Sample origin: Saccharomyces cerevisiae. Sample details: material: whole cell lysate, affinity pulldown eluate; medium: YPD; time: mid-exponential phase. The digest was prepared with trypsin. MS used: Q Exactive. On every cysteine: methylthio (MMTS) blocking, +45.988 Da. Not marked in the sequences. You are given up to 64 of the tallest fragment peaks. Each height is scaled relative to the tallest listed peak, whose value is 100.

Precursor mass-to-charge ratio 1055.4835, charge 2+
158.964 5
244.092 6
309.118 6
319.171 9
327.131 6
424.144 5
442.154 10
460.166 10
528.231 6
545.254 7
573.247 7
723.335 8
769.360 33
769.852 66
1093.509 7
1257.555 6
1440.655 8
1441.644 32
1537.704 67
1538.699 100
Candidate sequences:
1) ENTDLPPSYEEITSTNGSR - strong
Molecular formula: C87H136N24O37 | Mass error: +1.2 ppm | Explained intensity: 67% | Bonds covered: 6 of 18 | From protein: Protein PAL1 (PAL1, Q05518) | Order taken from the database: E1-N2, T3-D4, P7-Y9, E10-N16, G17-R19
Fragment annotation: 319.17: y3+ | 1093.51: y10+ | 1440.66: y13+ | 1537.70: y14+ | 769.36: y14++ | 244.09: b2+ | 460.17: b4+ | 573.25: b5+ | 327.13: b3-H2O+ | 442.15: b4-H2O+ | 545.25: a5+ | 1538.70: y14+ iso1